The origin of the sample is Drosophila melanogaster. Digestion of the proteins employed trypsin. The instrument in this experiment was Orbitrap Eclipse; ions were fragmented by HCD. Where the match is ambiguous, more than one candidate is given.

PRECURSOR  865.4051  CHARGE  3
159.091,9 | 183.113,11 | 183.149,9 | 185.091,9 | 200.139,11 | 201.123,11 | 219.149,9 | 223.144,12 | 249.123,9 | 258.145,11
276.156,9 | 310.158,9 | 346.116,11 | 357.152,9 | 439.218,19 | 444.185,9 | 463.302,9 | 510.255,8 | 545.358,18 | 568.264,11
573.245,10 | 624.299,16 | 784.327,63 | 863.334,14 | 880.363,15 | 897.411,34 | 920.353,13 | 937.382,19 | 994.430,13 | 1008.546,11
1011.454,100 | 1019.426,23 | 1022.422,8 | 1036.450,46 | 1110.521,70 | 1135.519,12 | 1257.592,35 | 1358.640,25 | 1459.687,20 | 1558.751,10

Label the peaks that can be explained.
- y2, 276.156
- y3, 439.218
- y4, 510.255
- y5, 624.299
- y6, 784.327
- y7, 897.411
- y8, 1011.454
- y9, 1110.521
- y10, 1257.592
- y11, 1358.640
- y12, 1459.687
- y13, 1558.751
- b4, 357.152
- b5, 444.185
- b8, 880.363
- b9, 937.382
- b10, 1036.450
- b11, 1135.519
- y2-H2O, 258.145
- y8-NH3, 994.430
- b8-NH3, 863.334
- b9-NH3, 920.353
- b10-NH3, 1019.426
- VT-H2O internal, 183.113
- VT internal, 201.123
- TF internal, 249.123
- C(+57.02)NA internal, 346.116

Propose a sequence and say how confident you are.
GGNQSC(+57.02)LYGVVTTFVNLC(+57.02)NAYEK (0.99)

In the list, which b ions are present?
b4, b5, b8, b9, b10 and b11.

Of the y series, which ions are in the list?
y2, y3, y4, y5, y6, y7, y8, y9, y10, y11, y12 and y13.

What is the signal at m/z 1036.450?
m/z 1036.450 = b10; the first 10 residues (GGNQSCLYGV), charge 1+.